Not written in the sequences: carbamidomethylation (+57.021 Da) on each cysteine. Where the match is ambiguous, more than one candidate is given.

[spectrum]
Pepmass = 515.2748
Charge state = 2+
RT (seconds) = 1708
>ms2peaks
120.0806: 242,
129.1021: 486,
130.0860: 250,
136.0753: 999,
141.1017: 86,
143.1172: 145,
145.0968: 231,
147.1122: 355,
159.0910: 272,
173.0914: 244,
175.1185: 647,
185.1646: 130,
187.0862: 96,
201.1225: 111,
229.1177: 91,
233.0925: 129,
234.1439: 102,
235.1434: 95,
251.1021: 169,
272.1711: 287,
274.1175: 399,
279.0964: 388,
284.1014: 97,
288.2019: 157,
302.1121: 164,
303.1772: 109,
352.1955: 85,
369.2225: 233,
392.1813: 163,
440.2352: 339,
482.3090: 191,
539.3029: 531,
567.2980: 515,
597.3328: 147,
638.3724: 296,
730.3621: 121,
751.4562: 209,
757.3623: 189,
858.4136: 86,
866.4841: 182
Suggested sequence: YDLVVHQR
ID confidence: 0.99
Close rivals: n/a
Elemental formula: C46H72N14O13; Share of listed intensity explained: 43%; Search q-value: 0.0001; Protein's organism: Mus musculus
Marked peaks:
175.1185: y1
303.1772: y2
440.2352: y3
539.3029: y4
638.3724: y5
751.4562: y6
866.4841: y7
279.0964: b2
392.1813: b3
251.1021: a2
201.1225: int. DL-CO
229.1177: int. DL
136.0753: imm Y

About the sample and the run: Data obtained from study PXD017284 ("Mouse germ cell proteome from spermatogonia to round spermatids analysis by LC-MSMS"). The sample comes from Mus musculus. Recorded for this sample: material: male germ cells; fraction: fraction 2. The protease here was trypsin. Fragment spectra were generated by HCD and measured on Q Exactive HF.